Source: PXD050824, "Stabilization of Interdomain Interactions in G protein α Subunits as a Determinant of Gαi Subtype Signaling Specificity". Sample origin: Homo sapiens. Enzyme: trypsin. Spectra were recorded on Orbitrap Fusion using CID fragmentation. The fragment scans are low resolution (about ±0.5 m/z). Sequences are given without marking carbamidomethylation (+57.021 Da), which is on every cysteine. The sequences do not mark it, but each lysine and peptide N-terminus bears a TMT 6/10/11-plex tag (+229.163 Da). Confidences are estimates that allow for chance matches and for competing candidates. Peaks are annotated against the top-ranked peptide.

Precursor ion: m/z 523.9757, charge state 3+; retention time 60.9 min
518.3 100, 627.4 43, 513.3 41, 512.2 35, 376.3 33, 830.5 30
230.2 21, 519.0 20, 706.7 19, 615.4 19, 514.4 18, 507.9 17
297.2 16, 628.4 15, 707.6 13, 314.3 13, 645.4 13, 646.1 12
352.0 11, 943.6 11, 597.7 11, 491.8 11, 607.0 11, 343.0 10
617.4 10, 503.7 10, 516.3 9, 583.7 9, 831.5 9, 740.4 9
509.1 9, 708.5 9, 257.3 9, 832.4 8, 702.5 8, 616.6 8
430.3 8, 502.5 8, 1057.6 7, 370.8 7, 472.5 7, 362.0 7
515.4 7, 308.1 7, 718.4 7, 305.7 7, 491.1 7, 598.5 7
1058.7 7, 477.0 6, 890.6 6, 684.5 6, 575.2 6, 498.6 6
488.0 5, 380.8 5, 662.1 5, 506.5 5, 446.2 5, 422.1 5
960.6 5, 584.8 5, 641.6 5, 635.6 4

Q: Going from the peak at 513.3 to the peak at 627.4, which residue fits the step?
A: Peak-to-peak difference 114.1; matches asparagine (N), residue mass 114.0.

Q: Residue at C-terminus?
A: Lysine (K)

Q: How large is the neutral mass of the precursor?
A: 1568.905 Da, obtained as 3 × (m/z − 1.00728).

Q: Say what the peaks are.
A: 376.3 = y(1) +K; 513.3 = y(2) +H; 257.3 = y(2)²⁺; 627.4 = y(3) +N; 314.3 = y(3)²⁺; 740.4 = y(4) +I; 370.8 = y(4)²⁺; 635.6 = y(9)²⁺; 516.3 = b(3) +AQS; 615.4 = b(4) +V; 702.5 = b(5) +S; 352.0 = b(5)²⁺; 830.5 = b(6) +Q; 943.6 = b(7) +I; 472.5 = b(7)²⁺; 1057.6 = b(8) +N; 597.7 = b(9)²⁺ +H; 519.0 = y(7)-H2O²⁺; 343.0 = b(5)-H2O²⁺; 518.3 = precursor-H2O³⁺; 514.4 = y(2) M+1; 628.4 = y(3) M+1; 831.5 = b(6) M+1

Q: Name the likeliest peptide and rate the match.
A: AQSVSQINHK (almost certain)

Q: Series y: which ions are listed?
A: y1, y2, y3, y4 and y9.